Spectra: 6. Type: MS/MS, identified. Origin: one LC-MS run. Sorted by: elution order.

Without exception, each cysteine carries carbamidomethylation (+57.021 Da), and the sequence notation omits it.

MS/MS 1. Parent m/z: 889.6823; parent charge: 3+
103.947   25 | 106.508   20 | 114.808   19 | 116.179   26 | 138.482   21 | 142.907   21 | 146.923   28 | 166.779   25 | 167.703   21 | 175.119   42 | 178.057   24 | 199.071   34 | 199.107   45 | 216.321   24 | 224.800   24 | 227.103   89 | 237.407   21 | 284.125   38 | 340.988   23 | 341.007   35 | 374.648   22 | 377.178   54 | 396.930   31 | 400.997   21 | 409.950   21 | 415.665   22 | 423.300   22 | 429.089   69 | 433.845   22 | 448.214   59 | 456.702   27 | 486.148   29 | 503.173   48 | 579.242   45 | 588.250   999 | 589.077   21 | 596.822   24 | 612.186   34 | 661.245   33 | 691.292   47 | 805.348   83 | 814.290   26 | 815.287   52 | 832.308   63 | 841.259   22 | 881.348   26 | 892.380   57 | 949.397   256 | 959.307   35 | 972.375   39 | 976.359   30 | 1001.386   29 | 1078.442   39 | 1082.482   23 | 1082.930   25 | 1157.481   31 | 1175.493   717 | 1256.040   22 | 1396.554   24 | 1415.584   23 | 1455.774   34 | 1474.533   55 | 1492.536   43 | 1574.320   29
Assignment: GSDNEGSGQGSGNESEPEGSNNEASDR
Estimated probability: 0.90
Fragment matches:
588.250 y11^2+
1175.493 y11
949.397 y9
227.103 internal EP
805.348 y7
832.308 b9
448.214 y4
892.380 y8
1474.533 b16-18
377.178 y3
815.287 b9-17
503.173 b5
199.107 internal EP-28
579.242 y11-18^2+
1492.536 b16
175.119 y1
1078.442 y10
284.125 internal PEG
1157.481 y11-18
976.359 b11
486.148 b5-17
881.348 y17-17^2+
814.290 b9-18
1082.930 y22^2+

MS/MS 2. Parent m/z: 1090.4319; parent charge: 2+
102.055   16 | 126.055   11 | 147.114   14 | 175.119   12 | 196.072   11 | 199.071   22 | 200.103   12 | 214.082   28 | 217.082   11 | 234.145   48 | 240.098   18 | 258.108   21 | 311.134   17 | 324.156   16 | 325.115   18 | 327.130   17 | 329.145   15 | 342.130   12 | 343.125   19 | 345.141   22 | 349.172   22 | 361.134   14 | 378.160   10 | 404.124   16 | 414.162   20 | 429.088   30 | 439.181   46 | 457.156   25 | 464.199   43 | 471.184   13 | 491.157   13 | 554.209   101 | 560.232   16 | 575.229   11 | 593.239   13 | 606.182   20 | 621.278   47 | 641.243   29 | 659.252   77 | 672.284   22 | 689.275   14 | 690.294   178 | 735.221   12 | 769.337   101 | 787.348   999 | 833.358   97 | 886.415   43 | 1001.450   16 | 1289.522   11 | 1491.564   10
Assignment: (+43.01)-GSSEQAESDNMDVPPEDDSK
Estimated probability: 0.90
Fragment matches:
787.348 y7
690.294 y6
769.337 y7-18
554.209 internal PPEDD
234.145 y2
439.181 internal PPED
886.415 y8
464.199 y4
641.243 internal PPEDDS
457.156 internal PEDD
349.172 y3
345.141 internal SEQ
672.284 y6-18
199.071 internal SE-18
258.108 internal EQ
240.098 internal EQ-18
327.130 internal SEQ-18
311.134 internal EQA-18
102.055 E immonium
1001.450 y9
324.156 internal PPE
329.145 internal EQA
147.114 y1
593.239 y5
342.130 internal PED
200.103 internal QA
217.082 internal SE
575.229 y5-18

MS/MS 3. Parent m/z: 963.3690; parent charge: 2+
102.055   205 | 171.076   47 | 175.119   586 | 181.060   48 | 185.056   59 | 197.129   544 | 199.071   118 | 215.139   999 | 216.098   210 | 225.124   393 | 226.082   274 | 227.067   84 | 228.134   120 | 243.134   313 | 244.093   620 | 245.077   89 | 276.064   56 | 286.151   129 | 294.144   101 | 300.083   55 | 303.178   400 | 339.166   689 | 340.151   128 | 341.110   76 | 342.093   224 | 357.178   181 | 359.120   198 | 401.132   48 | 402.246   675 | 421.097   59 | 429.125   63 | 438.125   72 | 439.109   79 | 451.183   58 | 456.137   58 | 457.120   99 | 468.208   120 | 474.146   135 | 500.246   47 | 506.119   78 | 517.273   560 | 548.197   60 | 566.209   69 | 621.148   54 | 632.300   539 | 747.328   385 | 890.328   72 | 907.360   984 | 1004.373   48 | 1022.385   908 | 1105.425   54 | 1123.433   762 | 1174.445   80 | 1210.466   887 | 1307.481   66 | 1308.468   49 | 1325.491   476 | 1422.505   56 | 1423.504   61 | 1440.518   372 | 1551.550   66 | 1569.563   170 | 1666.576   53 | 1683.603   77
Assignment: ELNEDDSTDCDDDVQR
Estimated probability: 0.99
Fragment matches:
215.139 a2
907.360 y7
1022.385 y8
1210.466 y10
1123.433 y9
339.166 b3-18
402.246 y3
244.093 internal NE
175.119 y1
517.273 y4
632.300 y5
1325.491 y11
303.178 y2
225.124 b2-18
747.328 y6
1440.518 y12
243.134 b2
226.082 internal NE-18
216.098 internal NE-28
102.055 a1
359.120 internal NED
357.178 b3
1569.563 y13
474.146 internal NEDD
286.151 y2-17
340.151 b3-17
468.208 b4-18
228.134 internal LN
245.077 internal ED
227.067 internal ED-18
506.119 internal DCDD
1683.603 y14
341.110 internal NED-18
890.328 y7-17
1307.481 y11-18
1551.550 y13-18
1423.504 y12-17
1422.505 y12-18
276.064 internal DC
1105.425 y9-18
1666.576 y14-17
1308.468 y11-17
1004.373 y8-18
500.246 y4-17

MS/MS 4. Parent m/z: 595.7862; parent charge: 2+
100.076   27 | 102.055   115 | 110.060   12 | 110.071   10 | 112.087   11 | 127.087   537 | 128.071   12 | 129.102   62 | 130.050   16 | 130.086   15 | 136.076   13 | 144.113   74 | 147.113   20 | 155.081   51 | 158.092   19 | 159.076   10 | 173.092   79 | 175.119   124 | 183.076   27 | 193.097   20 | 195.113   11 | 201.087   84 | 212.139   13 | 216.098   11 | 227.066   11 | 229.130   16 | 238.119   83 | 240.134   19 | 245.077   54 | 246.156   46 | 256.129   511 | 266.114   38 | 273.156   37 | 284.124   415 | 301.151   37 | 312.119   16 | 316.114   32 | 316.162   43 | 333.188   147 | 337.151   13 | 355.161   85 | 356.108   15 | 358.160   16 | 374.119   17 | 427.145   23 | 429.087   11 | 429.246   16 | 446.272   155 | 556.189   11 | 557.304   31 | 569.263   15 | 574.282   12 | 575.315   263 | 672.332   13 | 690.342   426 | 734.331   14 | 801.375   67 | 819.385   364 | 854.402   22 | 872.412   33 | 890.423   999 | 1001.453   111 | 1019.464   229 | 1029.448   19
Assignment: (+43.01)-KEAEDELSAR
Estimated probability: 0.99
Fragment matches:
890.423 y8
690.342 y6
284.124 b2-17
819.385 y7
575.315 y5
1019.464 y9
446.272 y4
333.188 y3
175.119 y1
102.055 E immonium
1001.453 y9-18
355.161 b3-17
201.087 internal EA
173.092 internal EA-28
144.113 a1
801.375 y7-18
245.077 internal ED
246.156 y2
316.162 y3-17
273.156 a2
301.151 b2
872.412 y8-18
316.114 internal AED
557.304 y5-18
183.076 internal EA-18
158.092 y1-17
374.119 internal EDE
429.246 y4-17
229.130 y2-17
358.160 internal DEL
356.108 internal EDE-18
672.332 y6-18
227.066 internal ED-18
112.087 R-17 immonium
159.076 internal SA

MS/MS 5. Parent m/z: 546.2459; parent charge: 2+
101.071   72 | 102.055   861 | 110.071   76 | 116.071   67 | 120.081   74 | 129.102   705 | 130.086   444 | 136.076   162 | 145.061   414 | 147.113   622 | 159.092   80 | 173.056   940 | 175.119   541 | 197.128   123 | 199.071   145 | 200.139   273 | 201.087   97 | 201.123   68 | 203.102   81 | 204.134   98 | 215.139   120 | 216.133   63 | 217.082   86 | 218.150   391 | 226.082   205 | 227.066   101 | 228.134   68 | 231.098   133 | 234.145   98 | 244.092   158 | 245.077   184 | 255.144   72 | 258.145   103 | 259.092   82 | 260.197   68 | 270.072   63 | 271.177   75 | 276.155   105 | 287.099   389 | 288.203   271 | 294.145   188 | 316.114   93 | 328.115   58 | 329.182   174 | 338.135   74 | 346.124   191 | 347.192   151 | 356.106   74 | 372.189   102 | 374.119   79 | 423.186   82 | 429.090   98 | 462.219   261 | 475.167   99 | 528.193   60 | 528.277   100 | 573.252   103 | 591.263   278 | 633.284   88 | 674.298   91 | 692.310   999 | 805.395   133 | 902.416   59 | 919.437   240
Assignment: (+43.01)-ENITEDEAK
Estimated probability: 0.99
Fragment matches:
692.310 y6
173.056 b1
102.055 E immonium
129.102 y1-18
147.113 y1
130.086 y1-17
145.061 a1
218.150 y2
287.099 b2
591.263 y5
200.139 y2-18
462.219 y4
919.437 y8
346.124 internal TED
245.077 internal ED
329.182 y3-18
347.192 y3
805.395 y7
231.098 internal TE
197.128 internal IT-18
215.139 internal IT
573.252 y5-18
372.189 a3
227.066 internal ED-18
475.167 internal TEDE
201.087 internal EA
316.114 internal DEA
674.298 y6-18
217.082 internal ED-28
203.102 internal TE-28
374.119 internal EDE
356.106 internal EDE-18
201.123 y2-17
228.134 internal NI
270.072 b2-17
902.416 y8-17
328.115 internal TED-18

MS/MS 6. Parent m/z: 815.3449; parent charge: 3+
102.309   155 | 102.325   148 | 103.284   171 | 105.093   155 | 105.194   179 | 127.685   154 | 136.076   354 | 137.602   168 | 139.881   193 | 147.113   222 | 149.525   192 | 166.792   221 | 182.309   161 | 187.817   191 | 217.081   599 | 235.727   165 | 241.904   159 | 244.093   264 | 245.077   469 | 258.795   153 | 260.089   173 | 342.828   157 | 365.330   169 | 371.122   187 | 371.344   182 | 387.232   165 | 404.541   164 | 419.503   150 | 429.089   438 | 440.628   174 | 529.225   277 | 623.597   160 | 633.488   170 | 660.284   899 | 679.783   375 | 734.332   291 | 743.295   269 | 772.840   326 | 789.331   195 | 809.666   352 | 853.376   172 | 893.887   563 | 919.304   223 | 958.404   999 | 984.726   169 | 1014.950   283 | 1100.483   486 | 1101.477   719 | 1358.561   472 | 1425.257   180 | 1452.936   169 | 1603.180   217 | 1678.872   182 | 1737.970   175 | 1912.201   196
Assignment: N(+0.98)EGNLENEGKPEDEVEPDDEGK
Estimated probability: 0.85
Fragment matches:
958.404 y17^2+
660.284 y6
217.081 a2
893.887 y16^2+
1100.483 y20^2+
1358.561 y12
245.077 b2
679.783 y12^2+
809.666 prec-17^3+
1014.950 y18^2+
529.225 b5
244.093 internal EN
147.113 y1
789.331 y7

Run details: The material is from Homo sapiens. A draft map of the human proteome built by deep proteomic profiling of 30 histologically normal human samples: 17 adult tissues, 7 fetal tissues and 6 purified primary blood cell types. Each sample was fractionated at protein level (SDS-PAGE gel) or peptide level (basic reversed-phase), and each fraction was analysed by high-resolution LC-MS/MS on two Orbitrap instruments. Recorded for this sample: clinical group: histologically normal; time: adult; material: adrenal gland; extract: basic reversed-phase peptide fractionation; method: basic reversed-phase fractionation, LTQ Orbitrap Velos; fraction: 19. The digesting enzyme was trypsin. Precursor fragmentation: HCD.